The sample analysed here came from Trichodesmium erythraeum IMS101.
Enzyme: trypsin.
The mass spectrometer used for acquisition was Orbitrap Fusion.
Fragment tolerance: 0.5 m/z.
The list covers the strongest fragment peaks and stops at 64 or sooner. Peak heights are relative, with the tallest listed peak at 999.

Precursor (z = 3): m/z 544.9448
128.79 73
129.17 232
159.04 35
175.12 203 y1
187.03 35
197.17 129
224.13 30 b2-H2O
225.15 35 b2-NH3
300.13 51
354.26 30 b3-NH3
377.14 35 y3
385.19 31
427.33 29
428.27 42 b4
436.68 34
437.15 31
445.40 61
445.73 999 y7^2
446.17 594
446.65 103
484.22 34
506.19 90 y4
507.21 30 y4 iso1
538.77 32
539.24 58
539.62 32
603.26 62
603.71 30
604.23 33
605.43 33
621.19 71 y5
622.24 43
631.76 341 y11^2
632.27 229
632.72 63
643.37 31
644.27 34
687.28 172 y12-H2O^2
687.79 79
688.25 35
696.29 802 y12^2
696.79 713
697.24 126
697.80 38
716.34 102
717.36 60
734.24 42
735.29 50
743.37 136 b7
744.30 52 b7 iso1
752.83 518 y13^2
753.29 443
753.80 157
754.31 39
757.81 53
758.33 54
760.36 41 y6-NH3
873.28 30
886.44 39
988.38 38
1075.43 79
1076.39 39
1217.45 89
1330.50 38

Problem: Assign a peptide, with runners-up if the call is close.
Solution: KIEGISDIRDESDR
Reliability: near certain, 99%

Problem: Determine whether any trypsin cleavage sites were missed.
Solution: The sequence shows 2: after K1 and R9.

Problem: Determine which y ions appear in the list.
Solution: y1, y3, y4, y5, y7, y11, y12 and y13.

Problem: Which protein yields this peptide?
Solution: DNA gyrase subunit A (gyrA, Q10X34), residues 289 to 302.

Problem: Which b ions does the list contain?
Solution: b4 and b7.